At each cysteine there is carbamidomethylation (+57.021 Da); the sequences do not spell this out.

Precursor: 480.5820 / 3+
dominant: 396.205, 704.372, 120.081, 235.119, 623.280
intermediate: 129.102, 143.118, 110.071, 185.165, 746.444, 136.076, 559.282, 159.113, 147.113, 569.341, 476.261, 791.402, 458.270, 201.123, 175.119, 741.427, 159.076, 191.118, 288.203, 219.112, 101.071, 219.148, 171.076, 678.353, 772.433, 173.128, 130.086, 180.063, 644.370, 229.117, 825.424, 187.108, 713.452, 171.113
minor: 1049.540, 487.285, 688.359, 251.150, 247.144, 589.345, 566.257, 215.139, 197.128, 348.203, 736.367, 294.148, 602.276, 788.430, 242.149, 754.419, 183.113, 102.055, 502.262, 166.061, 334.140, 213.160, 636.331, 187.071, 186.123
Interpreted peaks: {"147.113": "y1", "294.148": "y2", "566.257": "y5", "623.280": "y6", "736.367": "y7", "235.119": "b2", "348.203": "b3", "476.261": "b4", "589.345": "b5", "704.372": "b6", "129.102": "y1-H2O", "130.086": "y1-NH3", "502.262": "y5-CH4SO", "559.282": "y6-CH4SO", "101.071": "imm(Q)", "110.071": "imm(H)"}
Suggested sequence: PHIQLDIGSGQM[+15.9949]K [almost certain, 99%]
PTMs: oxidation on M12; Chemical formula: C61H102N18O20S; Calculated monoisotopic mass: 1438.7238 Da; Mass error: +0.2 ppm; Taxon: Danio rerio; Precursor neutral mass: 1438.724 Da

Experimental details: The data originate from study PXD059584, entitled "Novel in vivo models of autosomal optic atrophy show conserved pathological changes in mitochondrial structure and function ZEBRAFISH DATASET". Organism(s): Danio rerio. Recorded for this sample: material: larval heads. Enzyme used for proteolysis: trypsin. MS used: Q Exactive. Fragments with a clear isotope pattern were recalculated as singly charged ions.